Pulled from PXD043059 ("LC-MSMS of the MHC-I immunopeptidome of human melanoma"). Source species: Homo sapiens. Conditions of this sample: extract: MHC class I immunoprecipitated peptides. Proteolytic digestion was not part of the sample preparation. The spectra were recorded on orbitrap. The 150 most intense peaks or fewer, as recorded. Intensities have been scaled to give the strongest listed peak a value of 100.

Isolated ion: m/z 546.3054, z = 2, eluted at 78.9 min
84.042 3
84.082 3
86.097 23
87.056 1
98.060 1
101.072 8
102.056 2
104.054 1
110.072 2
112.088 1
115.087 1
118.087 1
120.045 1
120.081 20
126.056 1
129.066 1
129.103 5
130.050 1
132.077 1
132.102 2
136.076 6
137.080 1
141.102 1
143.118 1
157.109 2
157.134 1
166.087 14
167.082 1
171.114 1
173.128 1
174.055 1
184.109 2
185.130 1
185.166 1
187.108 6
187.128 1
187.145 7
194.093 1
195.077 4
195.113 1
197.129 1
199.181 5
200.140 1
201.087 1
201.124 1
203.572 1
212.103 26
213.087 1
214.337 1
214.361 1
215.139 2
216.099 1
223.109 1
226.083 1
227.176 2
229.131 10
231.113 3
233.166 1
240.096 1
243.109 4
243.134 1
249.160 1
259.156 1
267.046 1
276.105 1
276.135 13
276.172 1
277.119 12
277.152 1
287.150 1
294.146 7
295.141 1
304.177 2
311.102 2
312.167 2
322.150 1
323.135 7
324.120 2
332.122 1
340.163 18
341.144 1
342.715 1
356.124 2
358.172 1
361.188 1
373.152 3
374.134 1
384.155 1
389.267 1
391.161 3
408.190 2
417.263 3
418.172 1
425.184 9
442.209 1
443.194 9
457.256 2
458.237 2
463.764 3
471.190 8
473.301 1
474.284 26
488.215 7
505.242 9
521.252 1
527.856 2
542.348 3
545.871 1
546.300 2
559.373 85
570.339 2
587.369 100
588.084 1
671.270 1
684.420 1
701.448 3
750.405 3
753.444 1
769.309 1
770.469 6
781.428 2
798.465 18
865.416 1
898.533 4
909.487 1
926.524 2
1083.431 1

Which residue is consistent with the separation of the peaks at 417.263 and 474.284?
Delta = 57.021; match: glycine (G) (residue mass 57.021).

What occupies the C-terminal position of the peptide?
Phenylalanine, F.

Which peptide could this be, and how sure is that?
RFIGIPNQF - 99%

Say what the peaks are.
m/z 86.10: imm(L/I)
m/z 87.06: imm(N)
m/z 101.07: imm(Q)
m/z 112.09: imm(R-NH3)
m/z 120.08: imm(F)
m/z 143.12: internal IG-CO
m/z 166.09: y1
m/z 171.11: internal IG
m/z 184.11: internal PN-CO
m/z 212.10: internal PN
m/z 229.13: b4-NH3++
m/z 243.11: internal NQ
m/z 276.14: y2-H2O
m/z 277.12: y2-NH3
m/z 287.15: b2-NH3
m/z 294.15: y2
m/z 304.18: b2
m/z 340.16: internal PNQ
m/z 342.72: b6++
m/z 389.27: a3
m/z 391.16: y3-NH3
m/z 408.19: y3
m/z 417.26: b3
m/z 457.26: b4-NH3
m/z 463.76: b8++
m/z 474.28: b4
m/z 488.22: y4-NH3
m/z 505.24: y4
m/z 559.37: a5
m/z 570.34: b5-NH3
m/z 587.37: b5
m/z 684.42: b6
m/z 770.47: a7
m/z 798.47: b7
m/z 898.53: a8
m/z 926.52: b8

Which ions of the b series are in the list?
b2, b3, b4, b5, b6, b7 and b8.

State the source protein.
Cytoplasmic dynein 2 heavy chain 1 (DYNC2H1, Q8NCM8), residues 805 to 813.

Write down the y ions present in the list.
y1, y2, y3 and y4.

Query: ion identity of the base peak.
Peak m/z 587.369 -> b5: the first 5 residues (RFIGI), charge 1+.